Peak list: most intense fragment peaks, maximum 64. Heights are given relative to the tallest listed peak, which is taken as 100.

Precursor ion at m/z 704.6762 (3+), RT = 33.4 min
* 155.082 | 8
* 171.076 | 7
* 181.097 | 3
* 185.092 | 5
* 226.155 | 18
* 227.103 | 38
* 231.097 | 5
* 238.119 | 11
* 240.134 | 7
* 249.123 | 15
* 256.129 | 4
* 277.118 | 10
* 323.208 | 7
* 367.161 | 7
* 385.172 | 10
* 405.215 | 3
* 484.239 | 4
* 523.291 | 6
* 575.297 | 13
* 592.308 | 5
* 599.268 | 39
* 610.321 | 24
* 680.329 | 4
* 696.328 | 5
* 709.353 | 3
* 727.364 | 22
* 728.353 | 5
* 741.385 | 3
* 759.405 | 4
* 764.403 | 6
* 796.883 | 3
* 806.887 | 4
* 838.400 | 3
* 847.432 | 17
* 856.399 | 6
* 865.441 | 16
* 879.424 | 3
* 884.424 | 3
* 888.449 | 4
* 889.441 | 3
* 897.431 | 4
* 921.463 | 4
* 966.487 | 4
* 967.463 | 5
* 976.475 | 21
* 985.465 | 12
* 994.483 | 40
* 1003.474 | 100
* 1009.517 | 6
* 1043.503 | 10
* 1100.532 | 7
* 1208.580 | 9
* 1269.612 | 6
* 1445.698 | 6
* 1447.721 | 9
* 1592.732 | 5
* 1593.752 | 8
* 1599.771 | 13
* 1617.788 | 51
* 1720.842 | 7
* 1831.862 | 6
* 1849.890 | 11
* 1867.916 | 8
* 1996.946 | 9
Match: FEKPKEEDPPKAESPGTEP
Probability correct: 99%
Modified residues: none; Formula: C93H142N22O34; Calculated monoisotopic mass: 2111.0059 Da; Cleavages seen: 9 of 18; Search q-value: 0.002; Protein: Enamelin (ENAM, Q9NRM1); Organism: Homo sapiens; Measured neutral mass: 2111.007 Da
Assignments:
- b2, 277.118
- b3, 405.215
- b6, 759.405
- b7, 888.449
- b8, 1003.474
- b9, 1100.532
- b14^2+, 806.887
- b17, 1867.916
- b18, 1996.946
- y2-H2O, 227.103
- y4-H2O, 385.172
- y9-H2O, 897.431
- y10-H2O, 994.483
- y15-H2O, 1592.732
- y15-H2O^2+, 796.883
- b6-H2O, 741.385
- b8-H2O, 985.465
- b17-H2O, 1849.890
- a2, 249.123
- int(PG), 155.082
- int(SP), 185.092
- int(KP), 226.155
- int(TE), 231.097
- int(PGT-H2O), 238.119
- int(PGT), 256.129
- int(PPK), 323.208
- int(PKEE), 484.239
- int(PPKAE), 523.291
- int(PKEED), 599.268
- int(PPKAES), 610.321

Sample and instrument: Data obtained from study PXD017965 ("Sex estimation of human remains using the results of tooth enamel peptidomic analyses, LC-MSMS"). The sample originates from Homo sapiens. Conditions of this sample: material: tooth enamel (archaeological remains). Enzyme: none (no digestion step). The mass spectrometer used for acquisition was Q Exactive.